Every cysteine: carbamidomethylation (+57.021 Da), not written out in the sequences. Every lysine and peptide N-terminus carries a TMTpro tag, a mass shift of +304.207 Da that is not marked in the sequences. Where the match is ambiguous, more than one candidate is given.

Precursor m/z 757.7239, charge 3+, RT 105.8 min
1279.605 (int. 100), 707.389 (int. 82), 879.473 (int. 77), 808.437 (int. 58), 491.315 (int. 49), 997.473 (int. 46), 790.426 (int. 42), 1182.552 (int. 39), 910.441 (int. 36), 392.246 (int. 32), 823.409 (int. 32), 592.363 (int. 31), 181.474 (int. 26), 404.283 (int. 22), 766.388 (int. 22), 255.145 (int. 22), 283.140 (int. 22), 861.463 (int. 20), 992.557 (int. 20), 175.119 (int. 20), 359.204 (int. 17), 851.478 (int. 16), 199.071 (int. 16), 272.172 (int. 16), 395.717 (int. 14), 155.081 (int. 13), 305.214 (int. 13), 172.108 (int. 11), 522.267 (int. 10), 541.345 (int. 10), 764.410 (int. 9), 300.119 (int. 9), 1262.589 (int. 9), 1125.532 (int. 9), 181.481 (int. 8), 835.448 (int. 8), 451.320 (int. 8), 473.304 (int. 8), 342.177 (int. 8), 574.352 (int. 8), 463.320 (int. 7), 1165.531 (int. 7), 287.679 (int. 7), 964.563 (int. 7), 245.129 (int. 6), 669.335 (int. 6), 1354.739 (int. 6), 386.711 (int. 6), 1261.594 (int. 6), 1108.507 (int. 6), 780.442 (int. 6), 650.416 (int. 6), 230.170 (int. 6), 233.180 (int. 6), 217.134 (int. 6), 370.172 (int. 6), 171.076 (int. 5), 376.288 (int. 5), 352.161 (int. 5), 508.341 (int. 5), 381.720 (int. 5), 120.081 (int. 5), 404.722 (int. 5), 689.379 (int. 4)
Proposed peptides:
1. SVTDTALPGQSSGPFYSPR [99%]
Elemental formula: C94[13C]7H156N24[15N]2O33
Matched intensity: 82%
Bonds covered: 18 of 18
Protein match: Protein bassoon (Bsn, O88737)
Protein's organism: Mus musculus
Residues the ladder does not order: none
Ion assignments:
1279.605 (int. 100) (y12), 707.389 (int. 82) (b4), 879.473 (int. 77) (b6), 808.437 (int. 58) (b5), 491.315 (int. 49) (b2), 997.473 (int. 46) (y9), 790.426 (int. 42) (b5-H2O), 1182.552 (int. 39) (y11), 910.441 (int. 36) (y8), 392.246 (int. 32) (b1), 823.409 (int. 32) (y7), 592.363 (int. 31) (b3), 181.474 (int. 26) (unknown), 404.283 (int. 22) (unknown), 766.388 (int. 22) (y6), 255.145 (int. 22) (y2-NH3), 283.140 (int. 22) (internal-PGQ), 861.463 (int. 20) (b6-H2O), 992.557 (int. 20) (b7), 175.119 (int. 20) (y1), 359.204 (int. 17) (y3), 851.478 (int. 16) (a6), 199.071 (int. 16) (unknown), 272.172 (int. 16) (y2), 395.717 (int. 14) (unknown), 155.081 (int. 13) (internal-PG), 305.214 (int. 13) (tag ion), 172.108 (int. 11) (unknown), 522.267 (int. 10) (y4), 541.345 (int. 10) (unknown), 764.410 (int. 9) (unknown), 300.119 (int. 9) (unknown), 1262.589 (int. 9) (y12-NH3), 1125.532 (int. 9) (y10), 181.481 (int. 8) (unknown), 835.448 (int. 8) (unknown), 451.320 (int. 8) (unknown), 473.304 (int. 8) (b2-H2O), 342.177 (int. 8) (y3-NH3), 574.352 (int. 8) (b3-H2O), 463.320 (int. 7) (a2), 1165.531 (int. 7) (y11-NH3), 287.679 (int. 7) (unknown), 964.563 (int. 7) (a7), 245.129 (int. 6) (internal-PF), 669.335 (int. 6) (y5), 1354.739 (int. 6) (unknown), 386.711 (int. 6) (unknown), 1261.594 (int. 6) (y12-H2O), 1108.507 (int. 6) (y10-NH3), 780.442 (int. 6) (a5), 650.416 (int. 6) (unknown), 230.170 (int. 6) (unknown), 233.180 (int. 6) (unknown), 217.134 (int. 6) (internal-PF-CO), 370.172 (int. 6) (internal-PGQS), 171.076 (int. 5) (unknown), 376.288 (int. 5) (unknown), 352.161 (int. 5) (unknown), 508.341 (int. 5) (unknown), 381.720 (int. 5) (unknown), 120.081 (int. 5) (Imm-F), 404.722 (int. 5) (unknown), 689.379 (int. 4) (b4-H2O)

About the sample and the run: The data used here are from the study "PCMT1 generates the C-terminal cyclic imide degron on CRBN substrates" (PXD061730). Organisms in this study: Homo sapiens and Mus musculus. Conditions of this sample: run type: fraction series; material: hippocampus; tmt channels: wild type and Crbn knockout mice (4 each); fraction: 10. The peptides result from digestion with trypsin. Acquisition details: instrument Orbitrap Eclipse, fragmentation HCD.